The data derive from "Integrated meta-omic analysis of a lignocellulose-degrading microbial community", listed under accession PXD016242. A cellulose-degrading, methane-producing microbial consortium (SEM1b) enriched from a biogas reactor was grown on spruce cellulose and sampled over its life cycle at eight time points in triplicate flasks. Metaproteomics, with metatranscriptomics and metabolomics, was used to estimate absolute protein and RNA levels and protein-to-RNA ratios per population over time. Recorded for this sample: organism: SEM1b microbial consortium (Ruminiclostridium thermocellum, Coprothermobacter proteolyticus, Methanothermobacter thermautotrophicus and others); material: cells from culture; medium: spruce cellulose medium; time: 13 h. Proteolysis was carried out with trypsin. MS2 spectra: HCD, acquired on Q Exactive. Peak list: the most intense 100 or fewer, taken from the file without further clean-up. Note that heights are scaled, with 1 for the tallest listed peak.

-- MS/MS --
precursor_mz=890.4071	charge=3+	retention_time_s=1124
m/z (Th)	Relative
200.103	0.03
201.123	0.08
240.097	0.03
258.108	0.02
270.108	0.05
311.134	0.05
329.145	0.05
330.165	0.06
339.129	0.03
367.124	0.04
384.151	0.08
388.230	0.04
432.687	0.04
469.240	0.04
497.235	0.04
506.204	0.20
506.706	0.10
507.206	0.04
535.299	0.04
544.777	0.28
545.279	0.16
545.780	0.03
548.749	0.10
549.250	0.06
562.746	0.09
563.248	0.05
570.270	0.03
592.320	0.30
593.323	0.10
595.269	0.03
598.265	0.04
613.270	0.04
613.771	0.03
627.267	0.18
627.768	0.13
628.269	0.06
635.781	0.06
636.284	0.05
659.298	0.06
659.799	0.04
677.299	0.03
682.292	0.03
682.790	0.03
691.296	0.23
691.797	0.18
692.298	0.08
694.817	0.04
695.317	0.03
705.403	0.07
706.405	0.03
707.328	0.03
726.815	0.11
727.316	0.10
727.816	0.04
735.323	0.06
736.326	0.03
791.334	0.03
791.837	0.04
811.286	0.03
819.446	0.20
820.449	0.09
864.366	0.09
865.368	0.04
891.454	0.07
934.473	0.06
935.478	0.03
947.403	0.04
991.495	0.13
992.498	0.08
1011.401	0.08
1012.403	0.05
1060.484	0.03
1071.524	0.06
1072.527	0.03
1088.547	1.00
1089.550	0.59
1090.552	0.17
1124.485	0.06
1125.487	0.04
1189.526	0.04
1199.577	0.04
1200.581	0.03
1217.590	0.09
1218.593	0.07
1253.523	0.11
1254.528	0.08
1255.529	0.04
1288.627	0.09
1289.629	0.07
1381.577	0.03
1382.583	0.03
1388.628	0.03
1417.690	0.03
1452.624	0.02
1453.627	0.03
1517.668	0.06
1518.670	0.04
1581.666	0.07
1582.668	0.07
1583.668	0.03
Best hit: SIEMHHEM[Oxidation]IEQAEPGDNIGFNVR (99%)
Mods: oxidation on M8
Elemental formula: C112H173N33O39S2
Share of listed intensity explained: 90%
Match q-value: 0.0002
From protein: Elongation factor 1-alpha (tuf, O27132)
Neutral mass: 2668.199 Da
Residues whose order the peaks leave open: S1-I2, M4-H5, N21-R23
Fragment ions: 200.10 = int(QA), 201.12 = b2, 240.10 = int(EQ-H2O), 258.11 = int(EQ), 270.11 = int(PGD), 311.13 = int(EQA-H2O), 329.15 = int(EQA), 330.17 = b3, 384.15 = int(PGDN), 388.23 = y3, 432.69 = b7^2+, 497.24 = int(PGDNI), 506.20 = b8^2+, 506.71 = b8^2+ M+1, 507.21 = b8^2+ M+2, 535.30 = y4, 544.78 = y10^2+, 545.28 = y10^2+ M+1, 545.78 = y10^2+ M+2, 562.75 = b9^2+, 563.25 = b9^2+ M+1, 570.27 = a5, 592.32 = y5, 593.32 = y5 M+1, 598.27 = b5, 627.27 = b10^2+, 627.77 = b10^2+ M+1, 628.27 = b10^2+ M+2, 682.29 = b11-H2O^2+, 682.79 = b11-H2O^2+ M+1, 691.30 = b11^2+, 691.80 = b11^2+ M+1, 692.30 = b11^2+ M+2, 705.40 = y6, 706.41 = y6 M+1, 707.33 = a6, 726.82 = b12^2+, 727.32 = b12^2+ M+1, 727.82 = b12^2+ M+2, 735.32 = b6, 736.33 = b6 M+1, 791.33 = b13^2+, 791.84 = b13^2+ M+1, 819.45 = y7, 820.45 = y7 M+1, 864.37 = b7, 865.37 = b7 M+1, 934.47 = y8, 935.48 = y8 M+1, 947.40 = b8-CH4SO, 991.50 = y9, 992.50 = y9 M+1, 1011.40 = b8, 1012.40 = b8 M+1, 1060.48 = b9-CH4SO, 1071.52 = y10-NH3, 1072.53 = y10-NH3 M+1, 1088.55 = y10, 1089.55 = y10 M+1, 1090.55 = y10 M+2, 1124.49 = b9, 1125.49 = b9 M+1, 1189.53 = b10-CH4SO, 1199.58 = y11-H2O, 1200.58 = y11-H2O M+1, 1217.59 = y11, 1218.59 = y11 M+1, 1253.52 = b10, 1254.53 = b10 M+1, 1255.53 = b10 M+2, 1288.63 = y12, 1289.63 = y12 M+1, 1381.58 = b11, 1382.58 = b11 M+1, 1388.63 = b12-CH4SO, 1452.62 = b12, 1453.63 = b12 M+1, 1517.67 = b13-CH4SO, 1518.67 = b13-CH4SO M+1, 1581.67 = b13, 1582.67 = b13 M+1, 1583.67 = b13 M+2